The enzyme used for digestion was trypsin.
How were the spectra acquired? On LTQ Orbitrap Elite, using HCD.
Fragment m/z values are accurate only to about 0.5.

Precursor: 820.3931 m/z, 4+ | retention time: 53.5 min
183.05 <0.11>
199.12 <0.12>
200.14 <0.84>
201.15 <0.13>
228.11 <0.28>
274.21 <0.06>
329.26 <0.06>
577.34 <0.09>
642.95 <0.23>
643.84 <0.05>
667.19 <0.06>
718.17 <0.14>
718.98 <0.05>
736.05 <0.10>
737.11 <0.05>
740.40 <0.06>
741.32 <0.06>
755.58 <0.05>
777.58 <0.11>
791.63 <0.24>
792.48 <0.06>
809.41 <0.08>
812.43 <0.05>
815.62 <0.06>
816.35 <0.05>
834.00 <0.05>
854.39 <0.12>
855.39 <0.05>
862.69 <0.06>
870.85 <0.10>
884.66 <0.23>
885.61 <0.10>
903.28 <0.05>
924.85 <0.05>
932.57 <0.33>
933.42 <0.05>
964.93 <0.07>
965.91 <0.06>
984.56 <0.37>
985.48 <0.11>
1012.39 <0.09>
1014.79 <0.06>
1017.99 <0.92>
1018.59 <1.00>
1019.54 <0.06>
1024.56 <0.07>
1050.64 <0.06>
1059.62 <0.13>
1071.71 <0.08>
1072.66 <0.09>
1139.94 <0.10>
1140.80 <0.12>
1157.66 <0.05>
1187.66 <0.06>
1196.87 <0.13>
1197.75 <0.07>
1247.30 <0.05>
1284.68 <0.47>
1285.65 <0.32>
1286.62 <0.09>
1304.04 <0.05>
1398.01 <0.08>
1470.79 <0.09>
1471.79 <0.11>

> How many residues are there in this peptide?
Residues: 29.

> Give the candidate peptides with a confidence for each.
{"NITGVSTDVLHGDSQHFWPYGLNYSSEVR": "confident"}

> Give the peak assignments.
ion	m/z
a2	200.14
b2	228.11
y2	274.21
b3	329.26
y5	577.34
y11^2	642.95
y12^2	736.05
y6	740.40
y7	854.39
y7 iso1	855.39
y23^3	903.28
y24^3	932.57
y26^3	984.56
y27^3	1017.99
y9	1024.56
y18^2	1071.71
y19^2	1139.94
y10	1187.66
y20^2	1196.87
y11	1284.68
y11 iso1	1285.65
y24^2	1398.01
y12	1470.79